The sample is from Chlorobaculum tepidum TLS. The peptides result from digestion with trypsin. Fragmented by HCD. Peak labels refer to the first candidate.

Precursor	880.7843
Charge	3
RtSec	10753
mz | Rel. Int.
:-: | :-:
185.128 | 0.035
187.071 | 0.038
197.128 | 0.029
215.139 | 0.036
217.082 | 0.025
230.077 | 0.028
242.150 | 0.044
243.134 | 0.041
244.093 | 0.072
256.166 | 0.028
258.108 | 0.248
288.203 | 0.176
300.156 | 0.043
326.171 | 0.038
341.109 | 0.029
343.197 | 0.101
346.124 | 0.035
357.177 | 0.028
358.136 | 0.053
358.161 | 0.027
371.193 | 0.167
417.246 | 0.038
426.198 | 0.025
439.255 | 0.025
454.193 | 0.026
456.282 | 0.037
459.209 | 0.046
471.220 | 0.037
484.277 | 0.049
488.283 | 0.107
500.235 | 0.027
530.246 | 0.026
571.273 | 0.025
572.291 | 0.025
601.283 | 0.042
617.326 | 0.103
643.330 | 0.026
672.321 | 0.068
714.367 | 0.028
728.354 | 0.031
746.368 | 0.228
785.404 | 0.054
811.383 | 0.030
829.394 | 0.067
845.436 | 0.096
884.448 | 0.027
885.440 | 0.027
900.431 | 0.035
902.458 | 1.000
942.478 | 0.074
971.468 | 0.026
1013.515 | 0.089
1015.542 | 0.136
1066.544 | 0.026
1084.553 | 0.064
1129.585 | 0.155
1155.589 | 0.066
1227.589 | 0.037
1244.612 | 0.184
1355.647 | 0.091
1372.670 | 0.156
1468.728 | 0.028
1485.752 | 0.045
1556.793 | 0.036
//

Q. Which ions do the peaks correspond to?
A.
ion	m/z
internal-LA	185.128
internal-GE	187.071
internal-IT-H2O	197.128
internal-IT	215.139
internal-TD	217.082
internal-DN	230.077
internal-IQ	242.150
internal-EI	243.134
internal-QD	244.093
internal-LAA	256.166
b3	258.108
y2	288.203
internal-GEI	300.156
a4	343.197
internal-TDE	346.124
internal-IQD	357.177
internal-QDN	358.136
internal-DEL	358.161
b4	371.193
y3	417.246
a5	456.282
internal-ITDE	459.209
internal-IQDN	471.220
b5	484.277
y4	488.283
y5	617.326
y6-H2O	728.354
y6	746.368
b8-H2O	811.383
b8	829.394
y7	845.436
y8-H2O	884.448
y8	902.458
b9	942.478
b10	1013.515
y9	1015.542
b11-H2O	1066.544
b11	1084.553
y10	1129.585
b12	1155.589
y11-NH3	1227.589
y11	1244.612
y12-NH3	1355.647
y12	1372.670
y13-NH3	1468.728
y13	1485.752
y14	1556.793

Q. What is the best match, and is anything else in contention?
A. AGEIITDELAAAIQDNIGVEEAEIR
Estimated probability: 99%
Not ruled out: none found